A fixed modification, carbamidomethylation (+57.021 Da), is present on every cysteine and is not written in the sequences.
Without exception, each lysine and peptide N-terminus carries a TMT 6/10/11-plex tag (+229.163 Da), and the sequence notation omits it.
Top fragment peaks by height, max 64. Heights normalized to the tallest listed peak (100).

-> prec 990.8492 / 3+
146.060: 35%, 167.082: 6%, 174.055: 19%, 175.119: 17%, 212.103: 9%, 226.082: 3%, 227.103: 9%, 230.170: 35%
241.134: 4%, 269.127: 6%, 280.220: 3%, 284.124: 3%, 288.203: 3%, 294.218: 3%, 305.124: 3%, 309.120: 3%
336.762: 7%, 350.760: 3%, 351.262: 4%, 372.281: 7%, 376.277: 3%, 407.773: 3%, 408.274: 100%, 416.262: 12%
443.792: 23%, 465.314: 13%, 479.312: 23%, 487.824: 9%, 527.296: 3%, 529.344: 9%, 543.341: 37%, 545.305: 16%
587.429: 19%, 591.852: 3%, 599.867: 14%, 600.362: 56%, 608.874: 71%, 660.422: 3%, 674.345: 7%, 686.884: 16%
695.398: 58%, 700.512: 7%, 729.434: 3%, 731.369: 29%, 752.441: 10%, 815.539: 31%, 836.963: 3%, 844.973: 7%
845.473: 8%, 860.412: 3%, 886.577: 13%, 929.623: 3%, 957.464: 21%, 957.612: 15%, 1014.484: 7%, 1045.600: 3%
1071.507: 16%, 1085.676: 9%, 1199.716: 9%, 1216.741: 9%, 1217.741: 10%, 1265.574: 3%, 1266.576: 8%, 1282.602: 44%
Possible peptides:
  KIDAAQNW[Trp->Kynurenin]LADPNGGPEGEEQIR (90%)
Mods: oxidation to kynurenine on W8; Elemental formula: C122[13C]8H206N34[15N]2O43; Theoretical neutral mass: 2969.5249 Da; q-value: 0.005; Protein match: Vinculin (Vcl, Q64727); Organism: Mus musculus; Measured neutral mass: 2969.526 Da
Peak assignments: [(175.119, "y1"), (212.103, "internal PN"), (227.103, "internal PE"), (230.170, "tag ion"), (269.127, "internal PNG"), (284.124, "internal ADP"), (288.203, "y2"), (294.218, "b1^2"), (305.124, "internal NW[Trp->Kynurenin]"), (350.760, "b2^2"), (408.274, "b3^2"), (416.262, "y3"), (443.792, "b4^2"), (479.312, "b5^2"), (527.296, "y4-H2O"), (543.341, "b6^2"), (545.305, "y4"), (587.429, "b1"), (591.852, "b7-NH3^2"), (600.362, "b7^2"), (674.345, "y5"), (686.884, "b8-NH3^2"), (695.398, "b8^2"), (700.512, "b2"), (731.369, "y6"), (815.539, "b3"), (844.973, "b11^2"), (845.473, "b11^2+i"), (860.412, "y7"), (886.577, "b4"), (929.623, "a5"), (957.464, "y8"), (957.612, "b5"), (1014.484, "y9"), (1071.507, "y10"), (1085.676, "b6"), (1199.716, "b7"), (1265.574, "y12-NH3"), (1282.602, "y12")]

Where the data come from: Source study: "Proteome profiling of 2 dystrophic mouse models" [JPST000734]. Organism: Mus musculus. Conditions of this sample: strain: C57BL/6 background; material: tibialis anterior muscle; health: mixed: healthy and Duchenne muscular dystrophy models; time: 80 weeks of age; multiplexed genotypes: wild type, mdx, mdx52 (3 mice each); fraction: IEF fraction 27. The digestion used trypsin. The spectra come from Q Exactive, and fragmentation was by HCD.